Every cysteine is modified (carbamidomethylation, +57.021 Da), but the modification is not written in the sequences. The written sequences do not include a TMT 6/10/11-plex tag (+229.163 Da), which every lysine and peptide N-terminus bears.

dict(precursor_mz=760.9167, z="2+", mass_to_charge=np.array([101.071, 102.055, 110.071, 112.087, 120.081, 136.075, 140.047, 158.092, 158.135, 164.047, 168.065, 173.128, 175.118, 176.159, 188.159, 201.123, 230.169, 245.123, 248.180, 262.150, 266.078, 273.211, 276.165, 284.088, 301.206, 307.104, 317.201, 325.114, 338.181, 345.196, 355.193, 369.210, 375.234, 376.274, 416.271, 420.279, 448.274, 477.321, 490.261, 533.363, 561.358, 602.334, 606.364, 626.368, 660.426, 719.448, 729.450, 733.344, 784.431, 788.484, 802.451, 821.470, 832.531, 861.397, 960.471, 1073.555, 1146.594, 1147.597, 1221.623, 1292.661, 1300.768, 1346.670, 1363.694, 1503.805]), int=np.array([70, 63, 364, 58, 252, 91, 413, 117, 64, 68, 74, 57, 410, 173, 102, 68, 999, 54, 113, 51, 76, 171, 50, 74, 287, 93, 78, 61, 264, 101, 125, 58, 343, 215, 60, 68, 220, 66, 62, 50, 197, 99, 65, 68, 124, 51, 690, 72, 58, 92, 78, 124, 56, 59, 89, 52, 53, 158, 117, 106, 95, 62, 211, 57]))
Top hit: AFLVQGGEDLSR
How sure: confident, 99%
Modified residues: only the fixed ones
Formula: C64[13C]4H110N17[15N]O21
Calculated monoisotopic mass: 1519.8197 Da
Bond coverage: 9 of 11
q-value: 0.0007
Protein match: Methyltransferase type 11 domain-containing protein (NEMVEDRAFT_v1g239869, A7RPX2)
Location: 130-141
Explained peaks: 101.071 -> imm Q | 102.055 -> imm E | 112.087 -> imm R-17 | 120.081 -> imm F | 158.092 -> y1-17 | 175.118 -> y1 | 230.169 -> intact tag | 245.123 -> y2-17 | 262.150 -> y2 | 273.211 -> a1 | 301.206 -> b1 | 375.234 -> y3 | 420.279 -> a2 | 448.274 -> b2 | 490.261 -> y4 | 533.363 -> a3 | 561.358 -> b3 | 660.426 -> b4 | 733.344 -> y7 | 788.484 -> b5 | 861.397 -> y8 | 960.471 -> y9 | 1073.555 -> y10 | 1146.594 -> b9

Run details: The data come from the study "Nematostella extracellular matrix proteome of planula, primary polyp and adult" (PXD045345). Sample organism: Nematostella vectensis. The sample: material: decellularized mesoglea (extracellular matrix). The protein sample was treated with trypsin for digestion. Instrument of acquisition: Q Exactive.